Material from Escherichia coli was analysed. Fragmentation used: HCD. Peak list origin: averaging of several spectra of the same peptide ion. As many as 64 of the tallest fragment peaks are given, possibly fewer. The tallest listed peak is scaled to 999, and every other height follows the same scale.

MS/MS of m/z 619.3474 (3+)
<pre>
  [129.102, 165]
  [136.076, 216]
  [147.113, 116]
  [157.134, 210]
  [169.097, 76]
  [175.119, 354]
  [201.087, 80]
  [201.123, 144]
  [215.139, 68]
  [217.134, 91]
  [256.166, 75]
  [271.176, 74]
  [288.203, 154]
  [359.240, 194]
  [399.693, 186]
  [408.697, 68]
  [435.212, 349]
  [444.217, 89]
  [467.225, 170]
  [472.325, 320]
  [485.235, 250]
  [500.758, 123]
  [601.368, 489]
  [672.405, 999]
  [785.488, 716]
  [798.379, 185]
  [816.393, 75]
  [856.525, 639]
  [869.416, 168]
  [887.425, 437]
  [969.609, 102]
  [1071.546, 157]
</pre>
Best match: PASQTPFSALALAELAIR
Estimated probability: 99%
Other possibilities: none in contention
Theoretical neutral mass: 1855.0203 Da | Intensity explained: 76% | Cleavages seen: 12 of 17 | From protein: Succinate-semialdehyde dehydrogenase [NADP(+)] GabD (gabD, P25526) | Organism: Escherichia coli | Order not shown by the fragments: P1-A2, S3-T5, P6-S8
Labelled peaks: [(672.405, "y6"), (785.488, "y7"), (856.525, "y8"), (601.368, "y5"), (887.425, "b9"), (175.119, "y1"), (472.325, "y4"), (485.235, "b5"), (359.240, "y3"), (798.379, "b8-H2O"), (467.225, "b5-H2O"), (869.416, "b9-H2O"), (1071.546, "b11"), (288.203, "y2"), (969.609, "y9"), (201.087, "internal AE"), (169.097, "b2"), (816.393, "b8"), (256.166, "internal ALA"), (271.176, "y2-NH3")]